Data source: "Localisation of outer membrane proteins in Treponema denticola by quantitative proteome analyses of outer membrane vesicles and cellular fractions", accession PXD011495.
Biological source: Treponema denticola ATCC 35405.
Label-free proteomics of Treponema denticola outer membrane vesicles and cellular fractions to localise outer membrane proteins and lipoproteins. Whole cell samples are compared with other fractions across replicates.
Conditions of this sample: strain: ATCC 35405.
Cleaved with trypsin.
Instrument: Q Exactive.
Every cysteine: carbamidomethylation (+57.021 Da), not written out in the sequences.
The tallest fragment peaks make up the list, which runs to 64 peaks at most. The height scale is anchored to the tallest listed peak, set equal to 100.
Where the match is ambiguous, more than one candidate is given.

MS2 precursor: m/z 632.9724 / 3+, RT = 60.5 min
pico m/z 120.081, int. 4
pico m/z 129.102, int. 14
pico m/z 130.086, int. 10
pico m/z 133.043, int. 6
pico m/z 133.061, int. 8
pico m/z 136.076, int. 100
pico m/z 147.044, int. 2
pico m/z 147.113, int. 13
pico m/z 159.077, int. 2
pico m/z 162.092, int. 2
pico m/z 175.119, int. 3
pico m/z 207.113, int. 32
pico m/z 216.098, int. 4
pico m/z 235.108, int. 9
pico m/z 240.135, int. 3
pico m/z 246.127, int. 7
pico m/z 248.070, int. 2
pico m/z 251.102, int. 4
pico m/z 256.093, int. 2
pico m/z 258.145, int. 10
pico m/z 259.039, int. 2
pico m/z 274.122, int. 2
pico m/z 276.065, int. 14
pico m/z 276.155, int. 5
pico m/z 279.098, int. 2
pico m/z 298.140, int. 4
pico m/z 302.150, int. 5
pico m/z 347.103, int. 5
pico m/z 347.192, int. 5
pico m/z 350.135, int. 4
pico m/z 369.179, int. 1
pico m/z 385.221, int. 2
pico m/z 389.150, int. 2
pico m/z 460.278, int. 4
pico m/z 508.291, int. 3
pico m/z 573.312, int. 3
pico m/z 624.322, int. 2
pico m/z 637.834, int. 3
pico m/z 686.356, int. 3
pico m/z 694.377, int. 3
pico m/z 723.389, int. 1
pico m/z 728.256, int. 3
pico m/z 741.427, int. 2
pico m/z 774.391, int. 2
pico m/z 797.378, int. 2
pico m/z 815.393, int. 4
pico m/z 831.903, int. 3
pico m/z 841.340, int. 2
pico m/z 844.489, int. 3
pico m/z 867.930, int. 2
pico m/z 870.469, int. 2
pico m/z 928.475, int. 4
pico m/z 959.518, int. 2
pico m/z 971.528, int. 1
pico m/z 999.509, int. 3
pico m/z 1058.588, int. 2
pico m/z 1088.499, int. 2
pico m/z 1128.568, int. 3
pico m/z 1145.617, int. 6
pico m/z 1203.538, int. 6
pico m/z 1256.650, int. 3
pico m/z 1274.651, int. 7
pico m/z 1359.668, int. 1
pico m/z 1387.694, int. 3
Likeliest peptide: YADCIESVDRLDLAEK
How sure: firm
PTMs: only the fixed ones; Elemental formula: C80H129N21O30S; Calculated mass: 1895.8935 Da; Mass error: +1.0 ppm; Share of listed intensity explained: 74%; Bond coverage: 12 of 15; Species: Treponema denticola; Neutral mass: 1895.895 Da; Order not fixed by the main ion series: Y1-A2, R10-D12
Fragment ions: 129.102 is y1-H2O | 130.086 is y1-NH3 | 133.043 is imm C(cam) | 136.076 is imm Y | 147.113 is y1 | 207.113 is a2 | 235.108 is b2 | 246.127 is int. CI-CO | 248.070 is int. DC-CO | 258.145 is y2-H2O | 274.122 is int. CI | 276.065 is int. DC | 276.155 is y2 | 347.103 is int. ADC | 347.192 is y3 | 350.135 is b3 | 385.221 is int. DRL | 389.150 is int. DCI | 460.278 is y4 | 573.312 is y10^2 | 637.834 is y11^2 | 694.377 is y12^2 | 774.391 is y13^2 | 831.903 is y14^2 | 844.489 is y7 | 959.518 is y8 | 1058.588 is y9 | 1145.617 is y10 | 1256.650 is y11-H2O | 1274.651 is y11